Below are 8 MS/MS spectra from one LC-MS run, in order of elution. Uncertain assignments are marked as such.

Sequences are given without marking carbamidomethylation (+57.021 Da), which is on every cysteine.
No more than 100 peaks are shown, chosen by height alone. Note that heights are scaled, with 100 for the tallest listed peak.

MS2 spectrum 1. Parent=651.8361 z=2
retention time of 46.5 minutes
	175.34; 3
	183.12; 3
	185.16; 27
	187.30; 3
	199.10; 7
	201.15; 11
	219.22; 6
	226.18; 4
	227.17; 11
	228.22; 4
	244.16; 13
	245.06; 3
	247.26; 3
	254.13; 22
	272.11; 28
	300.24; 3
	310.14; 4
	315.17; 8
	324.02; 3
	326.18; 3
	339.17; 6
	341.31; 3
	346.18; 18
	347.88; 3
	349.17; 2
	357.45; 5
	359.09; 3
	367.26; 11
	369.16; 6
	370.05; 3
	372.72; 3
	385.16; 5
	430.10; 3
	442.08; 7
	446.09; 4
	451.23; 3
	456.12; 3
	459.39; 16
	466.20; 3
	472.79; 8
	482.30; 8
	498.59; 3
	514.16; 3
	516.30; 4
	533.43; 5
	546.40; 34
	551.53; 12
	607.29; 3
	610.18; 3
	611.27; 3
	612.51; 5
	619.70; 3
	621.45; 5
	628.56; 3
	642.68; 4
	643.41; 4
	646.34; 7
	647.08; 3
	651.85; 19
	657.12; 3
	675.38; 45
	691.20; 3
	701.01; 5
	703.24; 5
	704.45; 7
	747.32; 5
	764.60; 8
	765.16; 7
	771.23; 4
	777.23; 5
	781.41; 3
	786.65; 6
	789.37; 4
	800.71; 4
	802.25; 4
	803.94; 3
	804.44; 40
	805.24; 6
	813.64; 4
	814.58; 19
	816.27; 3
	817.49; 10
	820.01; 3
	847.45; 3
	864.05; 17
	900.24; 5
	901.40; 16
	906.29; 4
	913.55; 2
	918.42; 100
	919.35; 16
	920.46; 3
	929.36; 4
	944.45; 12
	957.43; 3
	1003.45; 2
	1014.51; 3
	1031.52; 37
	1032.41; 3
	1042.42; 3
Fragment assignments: y8 944.45; y9 1031.52; b4 359.09; b8 817.49; a3 244.16; b3-H2O or y2-H2O 254.13; b3 or y2 272.11; y9 iso1 1032.41
Top candidate: VDGSKDSQITPR
Estimated confidence: weak

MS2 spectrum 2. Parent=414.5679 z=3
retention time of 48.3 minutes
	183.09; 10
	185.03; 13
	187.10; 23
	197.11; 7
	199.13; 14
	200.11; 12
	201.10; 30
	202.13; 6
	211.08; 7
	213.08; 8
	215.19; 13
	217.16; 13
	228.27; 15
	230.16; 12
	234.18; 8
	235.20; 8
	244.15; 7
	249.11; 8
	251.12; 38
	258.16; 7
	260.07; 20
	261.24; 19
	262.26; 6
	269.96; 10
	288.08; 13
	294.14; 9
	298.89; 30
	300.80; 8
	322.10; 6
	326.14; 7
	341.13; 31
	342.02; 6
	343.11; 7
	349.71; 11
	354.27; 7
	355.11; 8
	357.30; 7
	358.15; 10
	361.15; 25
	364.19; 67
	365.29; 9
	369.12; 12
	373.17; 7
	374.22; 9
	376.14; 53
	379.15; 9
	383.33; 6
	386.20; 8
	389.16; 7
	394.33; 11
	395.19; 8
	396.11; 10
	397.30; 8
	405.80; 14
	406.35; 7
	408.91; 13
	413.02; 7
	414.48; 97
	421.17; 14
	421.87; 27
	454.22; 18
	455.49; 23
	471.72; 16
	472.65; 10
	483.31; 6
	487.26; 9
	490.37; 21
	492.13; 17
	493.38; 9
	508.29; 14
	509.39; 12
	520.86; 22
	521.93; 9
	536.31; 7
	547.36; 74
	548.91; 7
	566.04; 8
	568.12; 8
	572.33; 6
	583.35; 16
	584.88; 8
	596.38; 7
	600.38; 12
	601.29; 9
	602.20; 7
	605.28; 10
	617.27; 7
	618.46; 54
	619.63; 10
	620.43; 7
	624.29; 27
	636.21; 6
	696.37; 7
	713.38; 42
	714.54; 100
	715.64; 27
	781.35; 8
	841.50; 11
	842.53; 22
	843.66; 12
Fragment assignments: y2 260.07; y3 361.15; y4 490.37; y5 547.36; y6 618.46; y7 781.35; b2 251.12; b3 364.19; b5 624.29; b3 iso1 365.29; y6 iso1 619.63
Top candidate: LHIPYAGETLK
Estimated confidence: strong
Calculated monoisotopic mass: 1240.6816 Da | Cleavages seen: 8 of 10 | Protein: BRISC and BRCA1-A complex member 2 (Babam2, Q8K3W0) | Protein's organism: Mus musculus

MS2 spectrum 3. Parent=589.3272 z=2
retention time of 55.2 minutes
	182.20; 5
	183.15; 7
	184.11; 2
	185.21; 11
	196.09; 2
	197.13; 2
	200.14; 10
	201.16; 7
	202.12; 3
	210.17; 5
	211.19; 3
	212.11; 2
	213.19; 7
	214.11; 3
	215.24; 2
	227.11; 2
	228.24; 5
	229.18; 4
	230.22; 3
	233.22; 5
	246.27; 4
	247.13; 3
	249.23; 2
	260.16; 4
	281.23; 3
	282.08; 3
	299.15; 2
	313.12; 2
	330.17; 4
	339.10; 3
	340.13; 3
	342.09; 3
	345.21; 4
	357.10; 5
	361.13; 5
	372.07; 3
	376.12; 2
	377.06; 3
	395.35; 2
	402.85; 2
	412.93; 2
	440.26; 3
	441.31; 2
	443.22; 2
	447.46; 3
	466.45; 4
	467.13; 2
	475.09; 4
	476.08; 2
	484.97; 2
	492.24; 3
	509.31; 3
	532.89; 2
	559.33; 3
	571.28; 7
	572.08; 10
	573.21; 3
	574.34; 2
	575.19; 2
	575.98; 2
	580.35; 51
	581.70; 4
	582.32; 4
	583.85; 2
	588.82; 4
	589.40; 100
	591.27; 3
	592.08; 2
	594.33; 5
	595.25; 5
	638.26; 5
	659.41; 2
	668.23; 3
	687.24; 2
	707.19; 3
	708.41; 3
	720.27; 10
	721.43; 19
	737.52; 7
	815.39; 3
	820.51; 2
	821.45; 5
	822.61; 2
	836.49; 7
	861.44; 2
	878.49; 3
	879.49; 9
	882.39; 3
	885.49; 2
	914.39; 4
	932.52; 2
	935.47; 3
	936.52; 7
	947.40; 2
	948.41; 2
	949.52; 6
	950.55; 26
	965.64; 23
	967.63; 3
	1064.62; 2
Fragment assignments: y4 509.31; y5 638.26; y6 737.52; y7 836.49; y8 965.64; y9 1064.62; b2 213.19; b3 342.09; y3-NH3 345.21; y4-NH3 492.24; a2 185.21; parent-H2O 2+ 580.35
Top candidate: LVEVVEFQSK
Estimated confidence: moderate

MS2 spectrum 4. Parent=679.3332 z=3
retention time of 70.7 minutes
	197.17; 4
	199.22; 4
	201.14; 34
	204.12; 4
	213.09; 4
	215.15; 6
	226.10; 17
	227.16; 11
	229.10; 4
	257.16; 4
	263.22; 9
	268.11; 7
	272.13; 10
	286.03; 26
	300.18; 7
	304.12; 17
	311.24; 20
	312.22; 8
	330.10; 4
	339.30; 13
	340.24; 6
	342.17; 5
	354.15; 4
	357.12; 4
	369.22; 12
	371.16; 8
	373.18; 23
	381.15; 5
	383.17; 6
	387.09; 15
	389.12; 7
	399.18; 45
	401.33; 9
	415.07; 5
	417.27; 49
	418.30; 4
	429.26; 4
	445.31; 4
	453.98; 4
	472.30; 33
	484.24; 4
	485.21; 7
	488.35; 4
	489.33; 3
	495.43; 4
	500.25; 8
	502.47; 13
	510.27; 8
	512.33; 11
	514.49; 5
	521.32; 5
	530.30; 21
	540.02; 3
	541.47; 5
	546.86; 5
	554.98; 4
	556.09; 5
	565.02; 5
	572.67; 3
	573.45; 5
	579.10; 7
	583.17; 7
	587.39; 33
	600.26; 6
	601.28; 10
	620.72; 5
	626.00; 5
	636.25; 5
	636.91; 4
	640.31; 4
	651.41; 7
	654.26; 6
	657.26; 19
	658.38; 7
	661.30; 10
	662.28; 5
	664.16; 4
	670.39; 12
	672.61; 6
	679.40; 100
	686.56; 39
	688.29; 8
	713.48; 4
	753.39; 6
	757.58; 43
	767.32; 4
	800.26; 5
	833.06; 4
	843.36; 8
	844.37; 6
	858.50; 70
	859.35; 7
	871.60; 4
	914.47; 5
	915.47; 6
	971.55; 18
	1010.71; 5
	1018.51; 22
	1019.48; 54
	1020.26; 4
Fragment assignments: no ion series assigned
Top candidate: no confident match

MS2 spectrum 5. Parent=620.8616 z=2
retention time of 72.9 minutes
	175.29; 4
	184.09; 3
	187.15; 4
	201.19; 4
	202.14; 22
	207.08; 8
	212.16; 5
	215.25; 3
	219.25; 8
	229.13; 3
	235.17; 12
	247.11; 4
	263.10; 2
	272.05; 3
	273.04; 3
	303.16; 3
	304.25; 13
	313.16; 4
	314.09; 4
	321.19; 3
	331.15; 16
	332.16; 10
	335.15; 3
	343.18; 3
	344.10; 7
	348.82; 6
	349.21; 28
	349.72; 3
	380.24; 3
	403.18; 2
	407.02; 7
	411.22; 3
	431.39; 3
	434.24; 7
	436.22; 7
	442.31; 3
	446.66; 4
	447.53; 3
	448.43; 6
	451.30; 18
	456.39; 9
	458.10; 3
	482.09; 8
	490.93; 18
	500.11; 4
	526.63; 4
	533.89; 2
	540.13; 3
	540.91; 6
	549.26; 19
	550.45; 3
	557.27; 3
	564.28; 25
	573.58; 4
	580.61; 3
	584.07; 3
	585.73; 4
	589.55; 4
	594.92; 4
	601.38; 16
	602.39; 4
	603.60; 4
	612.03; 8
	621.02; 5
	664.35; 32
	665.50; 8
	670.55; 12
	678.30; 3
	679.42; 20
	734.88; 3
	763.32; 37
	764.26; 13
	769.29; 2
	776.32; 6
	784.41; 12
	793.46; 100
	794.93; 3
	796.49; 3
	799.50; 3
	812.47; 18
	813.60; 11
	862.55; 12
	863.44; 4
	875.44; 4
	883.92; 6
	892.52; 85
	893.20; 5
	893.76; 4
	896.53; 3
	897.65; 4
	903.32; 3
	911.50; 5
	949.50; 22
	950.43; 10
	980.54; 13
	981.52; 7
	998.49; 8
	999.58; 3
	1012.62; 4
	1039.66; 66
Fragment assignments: y6 670.55; y7 784.41; y8 897.65; y9 1012.62; y10 2+ 564.28; b2 229.13; b3 344.10; b7 769.29; a2 201.19; parent-H2O 2+ 612.03
Top candidate: LDDINPTVLIK
Estimated confidence: moderate

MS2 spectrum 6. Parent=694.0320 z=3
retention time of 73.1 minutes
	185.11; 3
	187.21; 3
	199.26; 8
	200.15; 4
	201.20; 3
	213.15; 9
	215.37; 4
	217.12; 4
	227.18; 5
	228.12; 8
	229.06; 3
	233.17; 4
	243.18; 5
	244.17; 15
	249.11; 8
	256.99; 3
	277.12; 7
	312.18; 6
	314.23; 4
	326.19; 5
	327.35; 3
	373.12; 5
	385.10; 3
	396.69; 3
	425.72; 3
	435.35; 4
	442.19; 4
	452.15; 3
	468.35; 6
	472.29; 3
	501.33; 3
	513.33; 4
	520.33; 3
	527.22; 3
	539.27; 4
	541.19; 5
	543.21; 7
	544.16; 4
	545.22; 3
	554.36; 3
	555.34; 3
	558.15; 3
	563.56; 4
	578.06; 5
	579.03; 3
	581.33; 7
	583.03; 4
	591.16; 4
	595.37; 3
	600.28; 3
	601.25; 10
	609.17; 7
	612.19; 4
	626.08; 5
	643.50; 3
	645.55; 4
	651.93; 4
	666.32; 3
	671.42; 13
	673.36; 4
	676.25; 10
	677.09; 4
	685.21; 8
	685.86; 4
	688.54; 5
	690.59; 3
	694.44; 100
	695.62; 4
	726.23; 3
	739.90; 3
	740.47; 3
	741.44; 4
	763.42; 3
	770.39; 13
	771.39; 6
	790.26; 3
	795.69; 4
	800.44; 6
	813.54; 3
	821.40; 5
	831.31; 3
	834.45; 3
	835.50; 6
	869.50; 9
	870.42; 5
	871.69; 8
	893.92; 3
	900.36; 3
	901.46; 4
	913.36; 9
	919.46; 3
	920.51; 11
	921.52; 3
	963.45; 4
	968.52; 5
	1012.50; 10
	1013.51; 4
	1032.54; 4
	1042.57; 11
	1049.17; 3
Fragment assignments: y2 244.17; y4 472.29; y5 600.28; y6 671.42; y7 770.39; y8 869.50; y9 968.52; b2 228.12; b7 740.47; b8 900.36; a5 513.33; y7 iso1 771.39
Top candidate: VQIEAAQCPDVVVAQIDPK
Estimated confidence: very strong
Calculated monoisotopic mass: 2079.0670 Da | Cleavages seen: 10 of 18 | Protein: Gem-associated protein 2 (Gemin2, Q9CQQ4) | Protein's organism: Mus musculus

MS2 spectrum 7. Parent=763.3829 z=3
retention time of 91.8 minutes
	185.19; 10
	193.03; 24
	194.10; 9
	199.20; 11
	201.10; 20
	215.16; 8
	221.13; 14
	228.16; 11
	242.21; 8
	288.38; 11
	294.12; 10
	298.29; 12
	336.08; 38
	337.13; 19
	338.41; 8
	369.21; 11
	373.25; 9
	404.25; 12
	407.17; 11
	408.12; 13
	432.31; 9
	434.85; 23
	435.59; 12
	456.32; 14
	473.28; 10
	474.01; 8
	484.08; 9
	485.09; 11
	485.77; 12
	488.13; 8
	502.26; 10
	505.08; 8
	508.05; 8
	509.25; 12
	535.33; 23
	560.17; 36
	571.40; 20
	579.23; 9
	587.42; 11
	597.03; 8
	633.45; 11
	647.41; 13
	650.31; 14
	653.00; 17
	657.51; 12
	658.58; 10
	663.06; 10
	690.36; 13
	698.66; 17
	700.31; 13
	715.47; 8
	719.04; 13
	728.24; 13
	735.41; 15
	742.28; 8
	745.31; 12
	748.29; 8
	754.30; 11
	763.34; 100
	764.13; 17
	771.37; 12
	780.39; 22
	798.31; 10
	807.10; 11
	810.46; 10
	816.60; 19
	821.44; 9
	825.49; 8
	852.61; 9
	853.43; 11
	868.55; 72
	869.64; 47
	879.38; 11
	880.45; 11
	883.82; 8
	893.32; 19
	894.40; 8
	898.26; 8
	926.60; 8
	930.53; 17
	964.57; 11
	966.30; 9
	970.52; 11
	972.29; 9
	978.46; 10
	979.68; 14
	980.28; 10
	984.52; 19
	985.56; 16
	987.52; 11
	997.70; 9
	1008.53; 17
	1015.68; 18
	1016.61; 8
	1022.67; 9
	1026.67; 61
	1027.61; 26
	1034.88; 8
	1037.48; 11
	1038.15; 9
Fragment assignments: no ion series assigned
Top candidate: no confident match

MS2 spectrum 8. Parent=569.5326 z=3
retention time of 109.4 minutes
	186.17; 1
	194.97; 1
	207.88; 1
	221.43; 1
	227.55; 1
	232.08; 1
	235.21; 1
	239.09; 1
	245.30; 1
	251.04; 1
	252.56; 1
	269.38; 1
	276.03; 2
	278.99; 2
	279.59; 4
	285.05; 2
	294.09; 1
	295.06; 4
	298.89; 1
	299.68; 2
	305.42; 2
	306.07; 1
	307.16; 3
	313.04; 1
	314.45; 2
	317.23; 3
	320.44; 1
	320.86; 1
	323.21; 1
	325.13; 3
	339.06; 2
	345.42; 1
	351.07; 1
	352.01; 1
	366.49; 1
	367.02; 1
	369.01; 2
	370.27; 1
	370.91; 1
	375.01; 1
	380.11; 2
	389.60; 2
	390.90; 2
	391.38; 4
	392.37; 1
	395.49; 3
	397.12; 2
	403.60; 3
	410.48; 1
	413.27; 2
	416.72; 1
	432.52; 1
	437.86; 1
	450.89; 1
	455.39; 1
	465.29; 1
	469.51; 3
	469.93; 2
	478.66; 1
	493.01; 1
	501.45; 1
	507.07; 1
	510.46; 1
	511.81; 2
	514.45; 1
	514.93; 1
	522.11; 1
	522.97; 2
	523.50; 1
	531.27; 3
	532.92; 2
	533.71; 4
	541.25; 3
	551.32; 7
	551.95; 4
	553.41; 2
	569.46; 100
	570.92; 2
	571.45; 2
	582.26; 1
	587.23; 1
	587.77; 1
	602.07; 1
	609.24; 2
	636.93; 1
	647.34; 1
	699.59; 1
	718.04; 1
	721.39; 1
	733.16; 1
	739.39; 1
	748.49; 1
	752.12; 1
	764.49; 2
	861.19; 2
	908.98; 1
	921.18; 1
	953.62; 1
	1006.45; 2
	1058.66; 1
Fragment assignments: no ion series assigned
Top candidate: unassigned

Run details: Sample origin: Mus musculus. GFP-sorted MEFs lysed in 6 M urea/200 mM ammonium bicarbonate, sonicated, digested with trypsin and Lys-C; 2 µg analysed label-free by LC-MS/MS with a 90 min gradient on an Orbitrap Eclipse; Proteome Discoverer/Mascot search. The sample: material: oncogene-expressing (E1A, HRas G12V) mouse embryonic fibroblasts; genotype: control shRNA (Renilla); medium: DMEM with 10% FBS. The digesting enzyme was trypsin. Instrument: Orbitrap Eclipse, HCD. Fragments were measured at unit resolution, so match them within 0.5 m/z.